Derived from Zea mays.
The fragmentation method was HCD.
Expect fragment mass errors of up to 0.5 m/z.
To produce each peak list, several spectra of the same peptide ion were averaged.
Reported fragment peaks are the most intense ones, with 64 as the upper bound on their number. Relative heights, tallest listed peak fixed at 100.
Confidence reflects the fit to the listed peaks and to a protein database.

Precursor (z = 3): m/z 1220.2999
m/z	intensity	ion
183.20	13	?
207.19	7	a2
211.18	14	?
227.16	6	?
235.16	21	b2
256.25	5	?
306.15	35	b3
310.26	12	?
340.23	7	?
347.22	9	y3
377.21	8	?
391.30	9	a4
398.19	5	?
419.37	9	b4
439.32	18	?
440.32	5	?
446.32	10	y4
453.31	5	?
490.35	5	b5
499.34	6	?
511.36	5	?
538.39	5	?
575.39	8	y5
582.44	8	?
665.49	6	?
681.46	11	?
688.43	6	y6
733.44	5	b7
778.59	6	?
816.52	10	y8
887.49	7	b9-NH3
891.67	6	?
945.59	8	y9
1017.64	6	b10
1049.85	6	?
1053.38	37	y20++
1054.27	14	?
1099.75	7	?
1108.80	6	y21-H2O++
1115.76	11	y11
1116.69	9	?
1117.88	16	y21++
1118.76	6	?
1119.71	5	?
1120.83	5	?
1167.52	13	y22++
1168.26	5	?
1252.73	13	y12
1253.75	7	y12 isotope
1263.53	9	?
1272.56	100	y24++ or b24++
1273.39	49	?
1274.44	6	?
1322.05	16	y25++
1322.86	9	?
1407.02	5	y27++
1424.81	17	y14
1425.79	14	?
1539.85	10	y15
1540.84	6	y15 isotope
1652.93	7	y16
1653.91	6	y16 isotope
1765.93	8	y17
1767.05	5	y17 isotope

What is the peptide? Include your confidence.
YAAIAQDNGLVPIVEPEILLDGDHGIEGALEVAEK
Reliability: 0.99
Next best: none in contention

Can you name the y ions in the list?
y3, y4, y5, y6, y8, y9, y11, y12, y14, y15, y16, y17, y20, y21, y22, y25 and y27.